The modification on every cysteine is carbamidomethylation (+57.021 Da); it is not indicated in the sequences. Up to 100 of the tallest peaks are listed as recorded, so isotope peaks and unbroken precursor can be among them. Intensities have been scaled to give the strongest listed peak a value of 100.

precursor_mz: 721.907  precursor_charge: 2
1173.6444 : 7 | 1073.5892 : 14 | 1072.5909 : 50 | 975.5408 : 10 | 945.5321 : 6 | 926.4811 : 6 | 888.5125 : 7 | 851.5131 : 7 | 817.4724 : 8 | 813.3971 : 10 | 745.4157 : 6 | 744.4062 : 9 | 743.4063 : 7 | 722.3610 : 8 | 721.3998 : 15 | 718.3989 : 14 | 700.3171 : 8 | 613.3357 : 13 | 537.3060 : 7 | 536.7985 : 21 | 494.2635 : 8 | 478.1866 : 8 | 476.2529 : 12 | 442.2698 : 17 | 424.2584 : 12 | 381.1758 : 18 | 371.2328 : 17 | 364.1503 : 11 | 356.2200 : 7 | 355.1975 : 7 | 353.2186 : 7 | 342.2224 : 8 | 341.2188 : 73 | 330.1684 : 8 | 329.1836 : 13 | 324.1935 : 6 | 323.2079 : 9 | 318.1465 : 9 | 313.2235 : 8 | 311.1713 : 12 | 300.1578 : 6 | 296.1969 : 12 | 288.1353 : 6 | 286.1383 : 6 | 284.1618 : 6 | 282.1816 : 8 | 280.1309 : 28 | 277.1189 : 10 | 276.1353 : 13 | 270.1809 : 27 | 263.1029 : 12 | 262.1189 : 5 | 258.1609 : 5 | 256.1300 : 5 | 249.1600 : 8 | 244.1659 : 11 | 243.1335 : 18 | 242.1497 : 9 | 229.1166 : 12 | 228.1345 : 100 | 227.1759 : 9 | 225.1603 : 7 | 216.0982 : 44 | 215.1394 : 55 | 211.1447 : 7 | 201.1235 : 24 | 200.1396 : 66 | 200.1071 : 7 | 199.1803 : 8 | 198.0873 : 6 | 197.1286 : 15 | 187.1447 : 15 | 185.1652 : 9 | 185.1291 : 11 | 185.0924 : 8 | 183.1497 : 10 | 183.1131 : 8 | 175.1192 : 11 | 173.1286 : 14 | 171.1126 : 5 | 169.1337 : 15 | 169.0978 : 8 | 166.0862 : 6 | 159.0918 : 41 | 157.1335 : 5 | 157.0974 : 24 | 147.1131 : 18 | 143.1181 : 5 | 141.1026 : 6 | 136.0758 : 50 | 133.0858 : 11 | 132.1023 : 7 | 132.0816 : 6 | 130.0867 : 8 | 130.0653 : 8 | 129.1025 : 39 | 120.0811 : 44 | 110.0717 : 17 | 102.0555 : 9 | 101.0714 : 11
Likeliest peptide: GVLTPSAVSEELIK
Confidence in the match: 99%
Formula: C64H111N15O22; Monoisotopic mass: 1441.8028 Da; Share of listed intensity explained: 19%; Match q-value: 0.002; From protein: Translation initiation factor eIF2B subunit alpha (GCN3, P14741); Protein positions: 288-301; Precursor neutral mass: 1441.799 Da; Peptide ends: one end was not made by the enzyme; Residues whose order the peaks leave open: G1-V2, S9-I13
Peak identities: 1072.5909 is y10 | 129.1025 is a2 | 270.1809 is b3 | 157.0974 is b2 | 536.7985 is y10^2 | 147.1131 is y1 | 371.2328 is b4 | 718.3989 is y6 | 1073.5892 is y10 isotope | 975.5408 is y9 | 102.0555 is Imm-E | 817.4724 is y7 | 130.0867 is y1-17 | 353.2186 is b4-18 | 888.5125 is y8 | 1173.6444 is y11

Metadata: Source organism: Saccharomyces cerevisiae. Sample details: material: affinity-purified protein complexes from cell lysate; medium: YPD rich medium; time: grown to OD600 1.0; extract: anti-FLAG or IgG bead affinity purification, on-bead trypsin digest. Proteins were cut into peptides with trypsin. Instrument used: Q Exactive HF. Fragmentation used: HCD.